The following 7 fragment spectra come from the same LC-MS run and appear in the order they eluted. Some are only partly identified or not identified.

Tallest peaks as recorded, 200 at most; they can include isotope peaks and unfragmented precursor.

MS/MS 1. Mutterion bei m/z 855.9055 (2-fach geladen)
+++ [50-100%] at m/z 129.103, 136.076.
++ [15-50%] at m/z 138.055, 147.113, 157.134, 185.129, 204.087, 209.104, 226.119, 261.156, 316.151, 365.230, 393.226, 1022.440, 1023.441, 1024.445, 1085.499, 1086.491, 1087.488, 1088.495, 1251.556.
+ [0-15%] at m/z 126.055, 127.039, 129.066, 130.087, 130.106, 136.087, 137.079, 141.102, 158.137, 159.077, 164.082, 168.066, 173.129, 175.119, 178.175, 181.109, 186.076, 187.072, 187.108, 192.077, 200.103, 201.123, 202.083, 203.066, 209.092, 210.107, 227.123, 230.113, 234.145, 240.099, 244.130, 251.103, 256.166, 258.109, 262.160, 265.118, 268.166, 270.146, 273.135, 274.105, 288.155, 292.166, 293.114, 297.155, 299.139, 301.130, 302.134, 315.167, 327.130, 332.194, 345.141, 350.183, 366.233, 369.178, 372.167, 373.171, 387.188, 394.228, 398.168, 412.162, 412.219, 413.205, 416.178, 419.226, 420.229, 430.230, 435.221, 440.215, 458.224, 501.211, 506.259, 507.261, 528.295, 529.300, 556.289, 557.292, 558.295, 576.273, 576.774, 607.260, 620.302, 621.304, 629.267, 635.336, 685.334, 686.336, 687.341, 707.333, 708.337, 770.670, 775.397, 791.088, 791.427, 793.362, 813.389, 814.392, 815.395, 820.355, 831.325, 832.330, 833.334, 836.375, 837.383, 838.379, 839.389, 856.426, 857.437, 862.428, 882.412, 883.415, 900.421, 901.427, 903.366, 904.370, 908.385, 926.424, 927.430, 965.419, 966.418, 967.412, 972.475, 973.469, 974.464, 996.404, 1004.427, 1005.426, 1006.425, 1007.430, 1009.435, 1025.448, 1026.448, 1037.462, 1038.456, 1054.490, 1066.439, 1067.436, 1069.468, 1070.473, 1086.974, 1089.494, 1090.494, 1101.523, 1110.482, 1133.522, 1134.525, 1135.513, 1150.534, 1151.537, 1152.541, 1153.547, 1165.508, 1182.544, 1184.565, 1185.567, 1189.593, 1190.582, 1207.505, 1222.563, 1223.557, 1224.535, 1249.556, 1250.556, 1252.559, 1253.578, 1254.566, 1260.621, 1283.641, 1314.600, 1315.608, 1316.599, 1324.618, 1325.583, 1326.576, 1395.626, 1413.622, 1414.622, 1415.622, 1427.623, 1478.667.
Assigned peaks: 129.103 y1-18, 130.087 y1-17, 130.106 y1-18 13C, 147.113 y1, 203.066 b2, 234.145 y2, 288.155 a3, 316.151 b3, 369.178 b4-18, 387.188 b4, 430.230 a5, 435.221 y4, 440.215 b5-18, 458.224 b5, 635.336 y6, 775.397 y8-64, 839.389 y8, 862.428 y9-64, 926.424 y9, 927.430 y9 13C, 1037.462 y10-17, 1054.490 y10, 1165.508 y11-17, 1182.544 y11, 1253.578 y12, 1260.621 y13-64, 1324.618 y13
Top hit: SDIAAAQQSGM[+15.9949]SLSNSK (confidence 0.85)
Mods: oxidation on M11
Probable second peptide in the scan: AIAHYEQSADYYKGEESNSSANK (3+, m/z 854.72): 185.129 b2, 256.166 b3, 261.156 y2, 332.194 y3, 393.226 b4, 419.226 y4, 506.259 y5, 556.289 b5, 620.302 y6, 685.334 b6, 707.333 y7, 813.389 b7, 836.375 y8, 900.421 b8, 965.419 y9, 1022.440 y10, 1086.491 b10, 1150.534 y11, 1249.556 b11

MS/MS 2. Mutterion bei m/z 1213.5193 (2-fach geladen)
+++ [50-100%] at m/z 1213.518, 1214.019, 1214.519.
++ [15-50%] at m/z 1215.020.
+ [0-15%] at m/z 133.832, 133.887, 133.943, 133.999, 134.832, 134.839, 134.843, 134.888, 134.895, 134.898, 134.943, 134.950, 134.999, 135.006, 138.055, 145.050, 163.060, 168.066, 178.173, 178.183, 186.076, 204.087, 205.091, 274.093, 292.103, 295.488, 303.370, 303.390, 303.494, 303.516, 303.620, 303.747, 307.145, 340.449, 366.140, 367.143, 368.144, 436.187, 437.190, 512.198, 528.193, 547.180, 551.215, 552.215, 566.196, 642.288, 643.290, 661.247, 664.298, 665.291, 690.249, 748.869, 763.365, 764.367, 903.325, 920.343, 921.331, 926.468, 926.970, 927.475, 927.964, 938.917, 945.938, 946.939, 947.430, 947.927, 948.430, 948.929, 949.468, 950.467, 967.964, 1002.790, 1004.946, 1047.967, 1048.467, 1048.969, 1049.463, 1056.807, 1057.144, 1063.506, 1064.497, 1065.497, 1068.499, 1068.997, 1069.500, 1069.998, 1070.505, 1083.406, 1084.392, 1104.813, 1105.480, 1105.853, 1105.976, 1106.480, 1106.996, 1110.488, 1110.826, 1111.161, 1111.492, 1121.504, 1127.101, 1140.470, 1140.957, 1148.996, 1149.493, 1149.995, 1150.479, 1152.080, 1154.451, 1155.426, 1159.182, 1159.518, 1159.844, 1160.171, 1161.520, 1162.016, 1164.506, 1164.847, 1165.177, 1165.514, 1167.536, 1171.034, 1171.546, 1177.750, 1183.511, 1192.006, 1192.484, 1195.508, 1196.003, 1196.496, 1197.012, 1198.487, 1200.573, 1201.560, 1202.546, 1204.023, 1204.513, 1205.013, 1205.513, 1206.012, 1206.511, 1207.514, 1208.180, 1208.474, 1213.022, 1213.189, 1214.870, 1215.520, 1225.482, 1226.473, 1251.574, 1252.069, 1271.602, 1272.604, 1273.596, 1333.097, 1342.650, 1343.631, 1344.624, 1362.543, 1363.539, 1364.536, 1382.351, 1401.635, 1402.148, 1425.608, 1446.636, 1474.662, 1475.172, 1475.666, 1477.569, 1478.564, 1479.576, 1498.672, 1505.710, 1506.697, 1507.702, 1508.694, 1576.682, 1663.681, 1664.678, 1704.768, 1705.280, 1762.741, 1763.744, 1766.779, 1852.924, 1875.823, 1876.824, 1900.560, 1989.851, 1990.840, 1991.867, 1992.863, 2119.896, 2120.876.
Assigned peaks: 307.145 y2, 664.298 y6, 920.343 b8, 1140.470 b20(2+), 1161.520 y10-18, 1204.513 p-18(2+), 1205.013 p-18(2+) 13C, 1205.513 p-18(2+) 13C2, 1206.012 p-18(2+) 13C3, 1213.518 p(2+), 1214.019 p(2+) 13C, 1214.519 p(2+) 13C2, 1215.020 p(2+) 13C3, 1506.697 y13, 1507.702 y13 13C, 1508.694 y13 13C2, 1762.741 b15, 1763.744 b15 13C, 2119.896 b19
Top hit: AFSHTESC[+57.0215]TPEQLNC[+57.0215]GDGKC[+57.0215]K (confidence 0.40)

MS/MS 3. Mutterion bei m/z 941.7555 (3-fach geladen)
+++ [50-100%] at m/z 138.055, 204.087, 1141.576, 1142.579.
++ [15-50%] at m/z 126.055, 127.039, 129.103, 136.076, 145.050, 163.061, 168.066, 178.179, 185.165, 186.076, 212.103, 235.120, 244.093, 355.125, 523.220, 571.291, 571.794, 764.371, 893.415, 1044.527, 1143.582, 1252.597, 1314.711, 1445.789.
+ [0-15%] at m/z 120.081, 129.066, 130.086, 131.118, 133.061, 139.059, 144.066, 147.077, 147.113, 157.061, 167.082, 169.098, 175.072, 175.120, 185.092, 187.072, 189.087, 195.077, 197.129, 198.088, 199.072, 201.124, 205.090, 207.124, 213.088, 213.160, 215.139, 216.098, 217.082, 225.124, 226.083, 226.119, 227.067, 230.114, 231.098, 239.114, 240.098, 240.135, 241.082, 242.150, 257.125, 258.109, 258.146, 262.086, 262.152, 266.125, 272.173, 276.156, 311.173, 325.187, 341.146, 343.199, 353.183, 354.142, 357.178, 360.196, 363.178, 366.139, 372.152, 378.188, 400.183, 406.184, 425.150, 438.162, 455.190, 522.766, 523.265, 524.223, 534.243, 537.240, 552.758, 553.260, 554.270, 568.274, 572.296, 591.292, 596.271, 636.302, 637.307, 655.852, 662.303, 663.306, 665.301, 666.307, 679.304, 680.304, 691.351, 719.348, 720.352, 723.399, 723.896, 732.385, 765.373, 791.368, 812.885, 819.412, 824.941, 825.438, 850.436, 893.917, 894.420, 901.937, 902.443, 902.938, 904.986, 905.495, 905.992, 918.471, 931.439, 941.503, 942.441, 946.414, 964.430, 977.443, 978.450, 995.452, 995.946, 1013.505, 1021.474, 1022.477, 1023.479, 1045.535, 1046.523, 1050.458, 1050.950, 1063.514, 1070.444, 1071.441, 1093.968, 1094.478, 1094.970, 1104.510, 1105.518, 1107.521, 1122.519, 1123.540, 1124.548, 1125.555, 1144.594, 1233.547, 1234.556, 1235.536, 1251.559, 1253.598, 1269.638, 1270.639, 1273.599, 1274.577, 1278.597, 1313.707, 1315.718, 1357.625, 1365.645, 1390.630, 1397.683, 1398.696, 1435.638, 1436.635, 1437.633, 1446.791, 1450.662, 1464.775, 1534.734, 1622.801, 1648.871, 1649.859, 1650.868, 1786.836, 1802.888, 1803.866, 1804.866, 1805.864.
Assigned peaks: 129.103 y1-18, 130.086 y1-17, 136.076 immonium Y, 147.113 y1, 185.165 a2, 213.160 b2, 258.146 y2-18, 276.156 y2, 360.196 b3, 523.220 y4, 524.223 y4 13C, 571.291 y9(2+), 571.794 y9(2+) 13C, 572.296 y9(2+) 13C2, 636.302 y5, 637.307 y5 13C, 791.368 y13(2+), 850.436 y7, 1013.505 y8, 1050.458 y18(2+), 1093.968 y19(2+), 1094.478 y19(2+) 13C, 1094.970 y19(2+) 13C2, 1123.540 y9-18, 1124.548 y9-17, 1125.555 y9-17 13C, 1141.576 y9, 1142.579 y9 13C, 1143.582 y9 13C2, 1144.594 y9 13C3, 1278.597 y10, 1450.662 y12
Top hit: LVM[+15.9949]NYSSSSQEMGDHQYTIIC[+57.0215]SEK (confidence 0.85)
Mods: oxidation on M3 and carbamidomethylation on C21

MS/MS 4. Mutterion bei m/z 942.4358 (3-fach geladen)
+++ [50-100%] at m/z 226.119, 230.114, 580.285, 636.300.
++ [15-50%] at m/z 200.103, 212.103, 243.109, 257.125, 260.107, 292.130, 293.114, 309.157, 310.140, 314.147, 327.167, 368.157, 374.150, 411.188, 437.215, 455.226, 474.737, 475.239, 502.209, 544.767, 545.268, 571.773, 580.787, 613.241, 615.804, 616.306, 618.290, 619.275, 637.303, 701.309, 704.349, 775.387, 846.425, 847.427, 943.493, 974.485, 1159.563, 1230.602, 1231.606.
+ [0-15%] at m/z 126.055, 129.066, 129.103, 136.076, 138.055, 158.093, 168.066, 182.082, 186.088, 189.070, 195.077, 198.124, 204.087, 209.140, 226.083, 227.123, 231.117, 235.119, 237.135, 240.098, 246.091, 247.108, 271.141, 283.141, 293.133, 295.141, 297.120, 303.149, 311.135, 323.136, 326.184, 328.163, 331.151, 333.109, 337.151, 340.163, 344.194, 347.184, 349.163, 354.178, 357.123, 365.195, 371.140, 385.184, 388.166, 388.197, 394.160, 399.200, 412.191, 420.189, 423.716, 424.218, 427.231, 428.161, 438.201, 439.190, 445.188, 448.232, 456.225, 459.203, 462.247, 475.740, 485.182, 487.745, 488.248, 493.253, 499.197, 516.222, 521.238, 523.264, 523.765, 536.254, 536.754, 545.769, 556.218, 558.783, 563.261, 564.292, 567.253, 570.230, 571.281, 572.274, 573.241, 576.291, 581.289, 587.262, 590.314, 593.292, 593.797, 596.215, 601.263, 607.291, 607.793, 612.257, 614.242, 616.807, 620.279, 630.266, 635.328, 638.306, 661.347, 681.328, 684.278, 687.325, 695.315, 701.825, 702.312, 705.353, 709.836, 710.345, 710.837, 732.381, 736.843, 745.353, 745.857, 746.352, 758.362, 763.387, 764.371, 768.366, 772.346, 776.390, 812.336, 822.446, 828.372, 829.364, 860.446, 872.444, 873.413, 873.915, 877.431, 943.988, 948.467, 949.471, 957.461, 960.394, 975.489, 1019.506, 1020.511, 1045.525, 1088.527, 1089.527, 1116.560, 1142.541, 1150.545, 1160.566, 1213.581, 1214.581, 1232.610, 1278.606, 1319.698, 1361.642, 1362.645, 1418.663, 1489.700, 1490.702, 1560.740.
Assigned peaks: 158.093 y1-17, 212.103 b3, 309.157 y5-18(2+), 437.215 y8-18(2+), 474.737 y9(2+), 475.239 y9(2+) 13C, 475.740 y9(2+) 13C2, 523.264 y10(2+), 523.765 y10(2+) 13C, 564.292 y4, 571.773 y11(2+), 572.274 y11(2+) 13C, 618.290 y5-17, 635.328 y5, 745.353 y7-18, 746.352 y7-17, 763.387 y7, 872.444 y17(2+), 948.467 y9, 949.471 y9 13C, 1045.525 y10, 1142.541 y11, 1213.581 y12, 1214.581 y12 13C
Top hit: GPGC[+57.0215]FSAEFETEGDKAPPGQAGAM[+15.9949]ELR (confidence 0.90)
Mods: carbamidomethylation on C4 and oxidation on M24

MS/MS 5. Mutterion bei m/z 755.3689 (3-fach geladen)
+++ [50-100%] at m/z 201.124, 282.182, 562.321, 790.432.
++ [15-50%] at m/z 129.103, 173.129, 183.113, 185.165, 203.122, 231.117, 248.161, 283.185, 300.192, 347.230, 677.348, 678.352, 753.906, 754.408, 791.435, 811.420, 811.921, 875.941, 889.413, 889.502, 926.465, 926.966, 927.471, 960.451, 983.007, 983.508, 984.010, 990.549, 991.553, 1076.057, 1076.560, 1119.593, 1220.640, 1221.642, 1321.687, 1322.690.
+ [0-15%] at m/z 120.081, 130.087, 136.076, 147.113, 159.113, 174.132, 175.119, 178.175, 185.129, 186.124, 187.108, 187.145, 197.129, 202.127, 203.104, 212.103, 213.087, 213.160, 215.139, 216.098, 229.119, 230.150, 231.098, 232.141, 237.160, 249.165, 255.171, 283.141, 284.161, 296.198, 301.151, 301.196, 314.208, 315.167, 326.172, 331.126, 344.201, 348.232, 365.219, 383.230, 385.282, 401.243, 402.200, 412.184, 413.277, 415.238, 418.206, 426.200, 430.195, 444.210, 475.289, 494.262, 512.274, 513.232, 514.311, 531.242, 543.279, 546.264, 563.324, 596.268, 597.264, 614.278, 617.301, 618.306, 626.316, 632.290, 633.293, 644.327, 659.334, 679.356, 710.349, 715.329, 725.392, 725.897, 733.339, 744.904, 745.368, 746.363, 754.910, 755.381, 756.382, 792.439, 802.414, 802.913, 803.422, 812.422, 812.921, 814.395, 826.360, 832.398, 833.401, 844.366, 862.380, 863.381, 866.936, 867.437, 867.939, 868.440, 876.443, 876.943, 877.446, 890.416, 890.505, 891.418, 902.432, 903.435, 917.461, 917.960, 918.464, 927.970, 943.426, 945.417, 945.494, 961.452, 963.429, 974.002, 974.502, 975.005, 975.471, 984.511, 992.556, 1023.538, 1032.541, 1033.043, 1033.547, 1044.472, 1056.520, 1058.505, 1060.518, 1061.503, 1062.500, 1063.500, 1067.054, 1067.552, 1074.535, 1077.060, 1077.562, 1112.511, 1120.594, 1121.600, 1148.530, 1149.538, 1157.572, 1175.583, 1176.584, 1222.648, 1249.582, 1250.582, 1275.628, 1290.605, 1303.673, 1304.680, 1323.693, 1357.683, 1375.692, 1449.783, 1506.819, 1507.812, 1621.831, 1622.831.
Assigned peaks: 175.119 y1, 203.122 a2, 231.117 b2, 232.141 y2, 344.201 b3, 415.238 b4, 418.206 y4, 514.311 b5, 546.264 y5, 617.301 y6, 618.306 y6 13C, 745.368 y7, 832.398 y8, 833.401 y8 13C, 889.413 y9, 890.416 y9 13C, 891.418 y9 13C2, 902.432 b9, 903.435 b9 13C, 943.426 y10-17, 960.451 y10, 961.452 y10 13C, 1044.472 y11-17, 1058.505 y22-17(2+), 1061.503 y11, 1062.500 y11 13C, 1063.500 y11 13C2, 1148.530 y12, 1149.538 y12 13C, 1249.582 y13, 1250.582 y13 13C, 1375.692 b14
Top hit: MVLAVSDGELTSTAGSQAQGEGR (confidence 0.90)
Mods: none

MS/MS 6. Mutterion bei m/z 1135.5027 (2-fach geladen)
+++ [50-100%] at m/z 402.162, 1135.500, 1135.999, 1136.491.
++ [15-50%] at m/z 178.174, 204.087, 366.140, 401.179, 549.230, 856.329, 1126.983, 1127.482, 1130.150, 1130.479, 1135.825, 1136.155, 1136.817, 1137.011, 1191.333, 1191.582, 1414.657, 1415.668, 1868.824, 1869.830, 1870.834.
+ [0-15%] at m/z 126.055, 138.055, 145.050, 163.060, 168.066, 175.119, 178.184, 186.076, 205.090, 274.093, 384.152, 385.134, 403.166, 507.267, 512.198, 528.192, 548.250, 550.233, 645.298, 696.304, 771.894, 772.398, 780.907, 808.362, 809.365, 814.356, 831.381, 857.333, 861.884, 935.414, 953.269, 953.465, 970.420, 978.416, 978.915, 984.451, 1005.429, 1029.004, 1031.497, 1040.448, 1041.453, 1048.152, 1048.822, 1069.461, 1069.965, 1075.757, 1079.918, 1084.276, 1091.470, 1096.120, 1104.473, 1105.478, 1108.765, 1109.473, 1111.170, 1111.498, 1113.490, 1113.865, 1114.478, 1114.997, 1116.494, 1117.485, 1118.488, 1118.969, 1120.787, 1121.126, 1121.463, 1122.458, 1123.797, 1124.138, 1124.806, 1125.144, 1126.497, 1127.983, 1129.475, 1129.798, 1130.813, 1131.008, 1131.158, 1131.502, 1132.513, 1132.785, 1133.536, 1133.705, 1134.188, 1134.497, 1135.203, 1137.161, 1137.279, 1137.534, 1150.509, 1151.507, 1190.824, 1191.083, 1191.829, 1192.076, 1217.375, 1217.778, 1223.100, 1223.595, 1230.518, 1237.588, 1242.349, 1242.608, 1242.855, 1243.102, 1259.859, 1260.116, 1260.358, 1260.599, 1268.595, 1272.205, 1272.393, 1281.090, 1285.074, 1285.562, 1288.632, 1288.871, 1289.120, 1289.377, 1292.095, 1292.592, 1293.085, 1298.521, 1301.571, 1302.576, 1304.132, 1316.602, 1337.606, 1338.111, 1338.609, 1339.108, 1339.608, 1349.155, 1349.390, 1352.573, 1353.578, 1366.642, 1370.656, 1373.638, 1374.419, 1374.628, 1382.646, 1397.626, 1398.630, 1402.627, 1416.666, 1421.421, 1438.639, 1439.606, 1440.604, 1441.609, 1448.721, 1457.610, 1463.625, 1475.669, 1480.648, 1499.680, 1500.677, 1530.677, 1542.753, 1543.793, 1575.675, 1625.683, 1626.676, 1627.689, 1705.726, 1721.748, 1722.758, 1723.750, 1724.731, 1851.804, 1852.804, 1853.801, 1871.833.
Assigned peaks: 175.119 y1, 507.267 y5, 645.298 b6, 808.362 y8, 809.365 y8 13C, 814.356 b7-17, 831.381 b7, 978.416 y18(2+), 978.915 y18(2+) 13C, 1126.497 p-18(2+), 1126.983 p-17(2+), 1127.482 p-17(2+) 13C, 1127.983 p-17(2+) 13C2, 1150.509 y11, 1151.507 y11 13C, 1352.573 y13, 1353.578 y13 13C, 1439.606 y14, 1440.604 y14 13C, 1441.609 y14 13C2, 1625.683 y15, 1626.676 y15 13C, 1627.689 y15 13C2
Top hit: SNISGWWSSDDNLDGEGGAFR (confidence 0.90)
Mods: none

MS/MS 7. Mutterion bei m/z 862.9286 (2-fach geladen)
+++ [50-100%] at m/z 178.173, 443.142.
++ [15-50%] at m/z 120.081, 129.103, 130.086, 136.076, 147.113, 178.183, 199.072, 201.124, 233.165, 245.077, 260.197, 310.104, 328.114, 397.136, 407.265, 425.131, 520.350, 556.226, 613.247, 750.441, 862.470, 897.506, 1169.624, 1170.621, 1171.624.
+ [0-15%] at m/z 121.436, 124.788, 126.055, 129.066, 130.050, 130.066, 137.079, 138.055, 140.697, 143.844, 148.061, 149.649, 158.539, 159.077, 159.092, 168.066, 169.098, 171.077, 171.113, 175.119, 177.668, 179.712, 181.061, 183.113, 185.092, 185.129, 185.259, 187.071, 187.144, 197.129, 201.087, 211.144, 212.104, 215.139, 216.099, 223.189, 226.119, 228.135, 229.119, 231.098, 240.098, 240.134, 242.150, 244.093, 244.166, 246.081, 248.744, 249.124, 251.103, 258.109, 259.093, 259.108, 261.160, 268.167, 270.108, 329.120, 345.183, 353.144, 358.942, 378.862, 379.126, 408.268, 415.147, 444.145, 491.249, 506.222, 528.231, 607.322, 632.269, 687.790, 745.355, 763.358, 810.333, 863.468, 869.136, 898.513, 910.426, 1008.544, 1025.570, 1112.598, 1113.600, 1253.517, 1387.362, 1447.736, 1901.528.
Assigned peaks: 120.081 immonium F, 129.103 y1-18, 130.086 y1-17, 147.113 y1, 171.077 a2, 171.113 internal LG, 181.061 b2-18, 199.072 b2, 201.124 internal DL-28, 216.099 internal SQ, 229.119 internal DL, 231.098 internal TE, 233.165 internal IF-28, 245.077 internal ED, 246.081 internal ED 13C, 249.124 internal FT, 260.197 y2, 261.160 internal IF, 310.104 b3-18, 328.114 b3, 329.120 b3 13C, 407.265 y3, 408.268 y3 13C, 415.147 a4, 425.131 b4-18, 443.142 b4, 444.145 b4 13C, 491.249 internal FTEI, 506.222 internal QFTE, 520.350 y4, 528.231 a5, 556.226 b5, 613.247 b6, 750.441 y6, 810.333 b8-18, 897.506 y7, 898.513 y7 13C, 1008.544 y8-17, 1025.570 y8, 1112.598 y9, 1113.600 y9 13C, 1169.624 y10, 1170.621 y10 13C, 1171.624 y10 13C2
Top hit: [-17.0265]-QSEDLGSQFTEIFIK (confidence 0.99)
Mods: cyclisation to pyroglutamate on the N-terminus

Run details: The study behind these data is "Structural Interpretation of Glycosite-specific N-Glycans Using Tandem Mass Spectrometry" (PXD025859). Proteins were digested with trypsin. The instrument was Orbitrap Fusion Lumos, and the fragmentation method was HCD.